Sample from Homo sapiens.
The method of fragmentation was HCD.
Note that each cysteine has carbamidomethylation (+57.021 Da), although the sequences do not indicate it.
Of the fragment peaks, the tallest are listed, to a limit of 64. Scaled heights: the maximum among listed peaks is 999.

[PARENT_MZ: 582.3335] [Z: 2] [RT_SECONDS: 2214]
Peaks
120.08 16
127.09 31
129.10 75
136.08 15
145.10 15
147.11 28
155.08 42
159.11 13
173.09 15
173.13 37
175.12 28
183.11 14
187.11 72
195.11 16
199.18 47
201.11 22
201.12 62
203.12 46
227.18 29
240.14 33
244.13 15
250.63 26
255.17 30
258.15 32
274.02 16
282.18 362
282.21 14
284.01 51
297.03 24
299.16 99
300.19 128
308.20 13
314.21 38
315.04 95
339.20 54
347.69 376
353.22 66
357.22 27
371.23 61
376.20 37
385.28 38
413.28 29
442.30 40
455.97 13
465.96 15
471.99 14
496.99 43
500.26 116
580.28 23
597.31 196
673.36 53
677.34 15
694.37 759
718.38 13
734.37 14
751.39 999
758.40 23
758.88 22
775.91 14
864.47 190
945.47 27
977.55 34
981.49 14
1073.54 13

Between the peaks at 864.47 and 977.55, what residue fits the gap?
The gap amounts to 113.08; the matching residue is leucine or isoleucine (L/I) at residue mass 113.08.

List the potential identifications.
1) VSLLGPPPGGGGR	99%

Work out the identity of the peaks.
int. GP-CO 127.09
int. GP 155.08
a2 159.11
int. SL-CO 173.13
y1 175.12
int. SL-H2O 183.11
b2 187.11
int. PP 195.11
int. LL-CO 199.18
int. SL 201.12
int. LL 227.18
y6^2 250.63
b3-H2O 282.18
y7^2 299.16
b3 300.19
int. SLL 314.21
y8^2 347.69
int. SLLG 371.23
y9^2 376.20
a4 385.28
b4 413.28
y6 500.26
y7-NH3 580.28
y7 597.31
y8-NH3 677.34
y8 694.37
y9 751.39
y10 864.47
y11 977.55